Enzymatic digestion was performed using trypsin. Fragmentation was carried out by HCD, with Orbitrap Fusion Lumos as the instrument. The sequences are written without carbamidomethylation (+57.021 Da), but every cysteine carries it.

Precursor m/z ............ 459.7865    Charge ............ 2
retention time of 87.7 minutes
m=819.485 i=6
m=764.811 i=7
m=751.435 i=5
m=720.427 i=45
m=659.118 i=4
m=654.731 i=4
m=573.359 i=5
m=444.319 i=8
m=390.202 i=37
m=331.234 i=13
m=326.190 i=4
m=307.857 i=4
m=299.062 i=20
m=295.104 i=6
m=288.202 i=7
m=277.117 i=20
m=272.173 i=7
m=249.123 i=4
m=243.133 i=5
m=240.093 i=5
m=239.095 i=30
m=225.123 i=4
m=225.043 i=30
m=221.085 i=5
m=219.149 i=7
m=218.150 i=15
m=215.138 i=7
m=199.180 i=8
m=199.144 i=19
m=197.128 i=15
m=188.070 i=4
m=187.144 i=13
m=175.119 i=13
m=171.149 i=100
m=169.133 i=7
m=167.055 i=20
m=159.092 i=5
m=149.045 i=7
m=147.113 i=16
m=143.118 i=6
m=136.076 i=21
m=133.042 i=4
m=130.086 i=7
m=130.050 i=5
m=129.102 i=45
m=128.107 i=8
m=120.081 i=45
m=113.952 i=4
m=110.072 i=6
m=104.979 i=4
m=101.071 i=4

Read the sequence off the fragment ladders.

The precursor is at m/z 459.7865, its charge is 2+, and its neutral mass is 917.558 Da.

y ions in order from the C-terminus, measured from water plus a proton (19.018):
y1 147.113: +128.095 = K
y2 218.150: +71.037 = A
y3 331.234: +113.084 = L/I
y4 444.319: +113.085 = L/I
y5 573.359: +129.040 = E
y6 720.427: +147.068 = F
End of the y ladder to MH+: 198.14 = perhaps V + V

Together the steps give {198.14}FELLAK, with each open stretch written as its mass. L = Leu or Ile.

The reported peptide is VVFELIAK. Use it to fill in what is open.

VV accounts for the 198.14 gap (calc. 198.137).
Its calculated mass is 917.559 Da, and the precursor gives 917.558.

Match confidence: near certain
Peak annotations: immonium F 120.081; y1-H2O 129.102; y1-NH3 130.086; y1 147.113; a2 171.149; b2 199.144; y2 218.150; y3 331.234; int. FEL 390.202; y4 444.319; y5 573.359; y6 720.427